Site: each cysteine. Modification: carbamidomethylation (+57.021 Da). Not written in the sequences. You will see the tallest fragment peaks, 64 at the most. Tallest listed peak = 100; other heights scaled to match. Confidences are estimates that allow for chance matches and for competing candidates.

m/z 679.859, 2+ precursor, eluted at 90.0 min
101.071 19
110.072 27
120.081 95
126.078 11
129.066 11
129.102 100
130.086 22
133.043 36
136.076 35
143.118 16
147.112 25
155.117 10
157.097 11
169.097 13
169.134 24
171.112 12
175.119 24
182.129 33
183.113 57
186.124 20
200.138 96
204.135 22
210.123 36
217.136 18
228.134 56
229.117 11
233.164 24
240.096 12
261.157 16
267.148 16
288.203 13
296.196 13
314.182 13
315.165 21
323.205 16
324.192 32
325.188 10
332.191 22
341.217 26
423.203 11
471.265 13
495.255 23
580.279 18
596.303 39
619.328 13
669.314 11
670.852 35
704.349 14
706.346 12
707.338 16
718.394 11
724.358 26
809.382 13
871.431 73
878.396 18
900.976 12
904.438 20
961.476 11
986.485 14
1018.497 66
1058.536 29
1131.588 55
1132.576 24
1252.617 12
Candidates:
* QVIFFQTYQGK, probability 0.99
Modifications: none | Chemical formula: C65H95N15O17 | Monoisotopic mass: 1357.7030 Da | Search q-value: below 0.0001 | Precursor neutral mass: 1357.703 Da | Residues whose order the peaks leave open: Q1-V2
Peak identities: 147.112 = y1, 204.135 = y2, 332.191 = y3, 495.255 = y4, 596.303 = y5, 724.358 = y6, 871.431 = y7, 1018.497 = y8, 1131.588 = y9, 228.134 = b2, 341.217 = b3, 129.102 = y1-H2O, 130.086 = y1-NH3, 186.124 = y2-H2O, 314.182 = y3-H2O, 315.165 = y3-NH3, 706.346 = y6-H2O, 707.338 = y6-NH3, 210.123 = b2-H2O, 323.205 = b3-H2O, 324.192 = b3-NH3, 471.265 = b4-NH3, 101.071 = a1, 200.138 = a2, 670.852 = prec-H2O^2, 233.164 = int(IF-CO), 261.157 = int(IF), 423.203 = int(FFQ), 120.081 = imm F, 136.076 = imm Y

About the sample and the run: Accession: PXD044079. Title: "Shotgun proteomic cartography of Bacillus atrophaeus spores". This sample is of Bacillus atrophaeus ATCC 9372 origin. Conditions of this sample: strain: ATCC 9372; material: spores; extract: SDS-PAGE single band, trypsin digest. The protease used was trypsin. Acquisition instrument: Q Exactive HF.